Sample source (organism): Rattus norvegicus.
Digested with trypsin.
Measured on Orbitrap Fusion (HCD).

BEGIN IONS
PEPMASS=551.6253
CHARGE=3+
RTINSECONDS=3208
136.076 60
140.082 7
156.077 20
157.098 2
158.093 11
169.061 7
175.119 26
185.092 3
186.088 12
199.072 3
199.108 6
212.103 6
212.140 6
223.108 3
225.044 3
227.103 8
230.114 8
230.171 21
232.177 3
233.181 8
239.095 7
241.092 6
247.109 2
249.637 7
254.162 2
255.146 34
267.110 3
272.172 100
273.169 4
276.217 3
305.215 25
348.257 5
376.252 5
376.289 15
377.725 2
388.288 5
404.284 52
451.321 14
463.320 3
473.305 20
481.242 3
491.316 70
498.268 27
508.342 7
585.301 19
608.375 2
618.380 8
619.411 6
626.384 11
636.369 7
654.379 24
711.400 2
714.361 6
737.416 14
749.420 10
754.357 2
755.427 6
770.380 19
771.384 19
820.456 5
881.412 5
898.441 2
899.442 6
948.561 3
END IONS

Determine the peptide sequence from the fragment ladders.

The precursor ion (m/z 551.6253, charge 3+) has a neutral mass of 1651.854 Da.

The y-ion series, read from the C-terminus, with a start of 19.018 (water plus a proton):
y1 175.119: +156.101 = R
y2 272.172: +97.053 = P
y4 498.268: +226.096 = a gap that may be E + P (this step gives no order)
y5 585.301: +87.033 = S
y7 770.380: +185.079 = a gap that may be A + N, or G + Q (this step gives no order)
y8 898.441: +128.061 = Q
From the last y ion to the intact peptide (MH+): 754.42 = residues left unassigned

b series read N-terminus first; origin at a proton (1.007):
b1 404.284: +403.277 = V with the terminal +304.21
b2 491.316: +87.032 = S
b3 654.379: +163.063 = Y
b4 755.427: +101.048 = T

From these steps alone: [TMTpro]-VSYTQ[185.079]S[226.096]PR.

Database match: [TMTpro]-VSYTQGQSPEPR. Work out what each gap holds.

GQ weighs 185.080, for the gap of 185.079.
PE weighs 226.095, for the gap of 226.096.
The peptide's calculated mass is 1651.849 Da.

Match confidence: very strong
Fragment ions: 136.076: immonium Y; 157.098: internal SP-CO; 158.093: y1-NH3; 175.119: y1; 185.092: internal SP; 186.088: internal QG; 199.108: internal PE-CO; 212.103: internal TQ-H2O; 227.103: internal PE; 230.114: internal TQ; 249.637: y4²⁺; 254.162: y2-H2O; 255.146: y2-NH3; 272.172: y2; 305.215: intact tag; 376.289: a1; 404.284: b1; 463.320: a2; 473.305: b2-H2O; 481.242: y4-NH3; 491.316: b2; 498.268: y4; 585.301: y5; 626.384: a3; 636.369: b3-H2O; 654.379: b3; 737.416: b4-H2O; 755.427: b4; 770.380: y7; 881.412: y8-NH3; 898.441: y8